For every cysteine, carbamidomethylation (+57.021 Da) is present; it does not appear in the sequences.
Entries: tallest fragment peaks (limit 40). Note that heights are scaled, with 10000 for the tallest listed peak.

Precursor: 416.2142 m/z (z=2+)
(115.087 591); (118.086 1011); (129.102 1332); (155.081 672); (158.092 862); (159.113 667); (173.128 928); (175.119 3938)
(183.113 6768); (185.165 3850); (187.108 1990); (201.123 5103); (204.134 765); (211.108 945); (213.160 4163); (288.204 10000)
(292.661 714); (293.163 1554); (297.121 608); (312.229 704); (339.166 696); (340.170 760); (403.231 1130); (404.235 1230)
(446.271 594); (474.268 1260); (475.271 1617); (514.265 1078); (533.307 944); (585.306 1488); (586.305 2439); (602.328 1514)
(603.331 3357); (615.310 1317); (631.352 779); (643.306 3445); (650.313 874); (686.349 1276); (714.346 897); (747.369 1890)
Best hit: LRDEEAV
Chance of being right: 90%
Other possibilities: none
Modified residues: none; Elemental formula: C34H58N10O14; Calculated monoisotopic mass: 830.4134 Da; Precursor error: +0.5 ppm; Matched intensity: 12%; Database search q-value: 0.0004; From protein: Putative antitoxin VapB44 (vapB44, P9WJ17); Position in protein: 74-80; Organism: Mycobacterium tuberculosis; Measured neutral mass: 830.414 Da; Residues the ladder does not order: L1-E4
Fragment annotation: 643.306 b5, 615.310 a5, 686.349 a6, 514.265 b4, 118.086 y1, 714.346 b6

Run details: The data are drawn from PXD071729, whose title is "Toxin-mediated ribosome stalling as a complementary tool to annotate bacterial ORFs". Species sampled: Mycobacterium tuberculosis H37Rv. The digest was prepared with trypsin. The experiment used Orbitrap Eclipse as its mass spectrometer.